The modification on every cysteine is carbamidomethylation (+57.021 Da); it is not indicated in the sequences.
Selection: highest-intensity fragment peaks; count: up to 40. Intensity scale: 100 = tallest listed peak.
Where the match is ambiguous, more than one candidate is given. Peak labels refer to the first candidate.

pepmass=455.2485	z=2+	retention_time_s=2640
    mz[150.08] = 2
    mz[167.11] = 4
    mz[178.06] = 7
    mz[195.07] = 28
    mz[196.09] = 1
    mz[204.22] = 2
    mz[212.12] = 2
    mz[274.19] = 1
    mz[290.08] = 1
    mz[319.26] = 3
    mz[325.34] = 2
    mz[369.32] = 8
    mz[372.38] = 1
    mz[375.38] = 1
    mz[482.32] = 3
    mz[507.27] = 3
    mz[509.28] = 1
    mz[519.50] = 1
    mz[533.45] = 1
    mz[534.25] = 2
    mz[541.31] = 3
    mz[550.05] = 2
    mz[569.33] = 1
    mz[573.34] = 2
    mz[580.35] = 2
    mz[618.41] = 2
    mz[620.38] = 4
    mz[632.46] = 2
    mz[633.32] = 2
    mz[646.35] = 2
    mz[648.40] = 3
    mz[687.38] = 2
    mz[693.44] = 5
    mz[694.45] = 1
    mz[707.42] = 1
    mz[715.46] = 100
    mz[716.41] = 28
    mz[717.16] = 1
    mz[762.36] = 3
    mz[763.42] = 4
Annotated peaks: {"618.41": "y5", "715.46": "y6 +P", "195.07": "b2 +GH", "763.42": "b7", "178.06": "b2-NH3", "167.11": "a2", "716.41": "y6 iso1"}
Shortlist:
* GHPWTLAK [85%]
PTMs: none | Formula: C43H64N12O10 | Theoretical neutral mass: 908.4868 Da | Matched intensity: 71% | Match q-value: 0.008 | Neutral mass: 908.482 Da | Stretches of unproven order: G1-H2, W4-A7

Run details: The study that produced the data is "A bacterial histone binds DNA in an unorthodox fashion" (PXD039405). Experimental condition: organism: Bdellovibrio bacteriovorus; material: cells; extract: sucrose gradient top fraction (soluble cytosolic proteins); method: LTQ Orbitrap Velos, CID, 120 min stepped gradient. The proteins had been digested by trypsin. The fragments were produced by CID. Fragment m/z values are accurate only to about 0.5.